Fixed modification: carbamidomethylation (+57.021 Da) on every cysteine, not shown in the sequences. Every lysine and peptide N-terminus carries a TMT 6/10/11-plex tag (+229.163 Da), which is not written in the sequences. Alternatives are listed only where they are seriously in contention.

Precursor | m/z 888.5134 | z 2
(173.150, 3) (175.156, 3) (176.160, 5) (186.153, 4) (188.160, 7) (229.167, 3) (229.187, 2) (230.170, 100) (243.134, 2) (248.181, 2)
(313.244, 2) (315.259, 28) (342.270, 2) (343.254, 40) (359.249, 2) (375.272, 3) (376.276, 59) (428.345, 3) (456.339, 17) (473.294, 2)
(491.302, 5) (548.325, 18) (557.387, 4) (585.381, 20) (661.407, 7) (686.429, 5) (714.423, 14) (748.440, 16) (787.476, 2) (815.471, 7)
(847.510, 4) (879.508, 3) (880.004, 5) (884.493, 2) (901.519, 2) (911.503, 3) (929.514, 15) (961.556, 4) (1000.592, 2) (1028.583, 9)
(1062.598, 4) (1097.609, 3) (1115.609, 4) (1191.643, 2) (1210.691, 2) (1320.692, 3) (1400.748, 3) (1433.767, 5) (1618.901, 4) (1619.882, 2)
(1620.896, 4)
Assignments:
230.170,whole tag
243.134,internal LE
315.259,a1
343.254,b1
359.249,y1-NH3
376.276,y1
428.345,a2
456.339,b2
473.294,y2-H2O
491.302,y2
548.325,y3
557.387,a3
585.381,b3
661.407,y4
686.429,a4
714.423,b4
748.440,y5
787.476,a5
815.471,b5
847.510,y6
879.508,prec-H2O++
880.004,prec-NH3++
901.519,a6
911.503,b6-H2O
929.514,b6
961.556,y7
1000.592,a7
1028.583,b7
1062.598,y8
1097.609,b8-H2O
1115.609,b8
1191.643,y9
1210.691,b9-H2O
1320.692,y10
1400.748,b11
1433.767,y11
What it could be:
1. ILEETNVSLGDK 99%
Mods: only the fixed ones
Elemental formula: C72[13C]8H136N16[15N]2O26
Theoretical neutral mass: 1775.0082 Da
Explained intensity: 90%
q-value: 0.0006
Measured neutral mass: 1775.012 Da

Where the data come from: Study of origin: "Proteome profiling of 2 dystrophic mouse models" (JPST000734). The sample comes from Mus musculus. Sample details: strain: C57BL/6 background; material: tibialis anterior muscle; health: mixed: healthy and Duchenne muscular dystrophy models; multiplexed genotypes: wild type, mdx, mdx52 (3 mice each); fraction: IEF fraction 27. Digestion was done with trypsin. The measurements used Q Exactive as the mass spectrometer and HCD for fragmentation.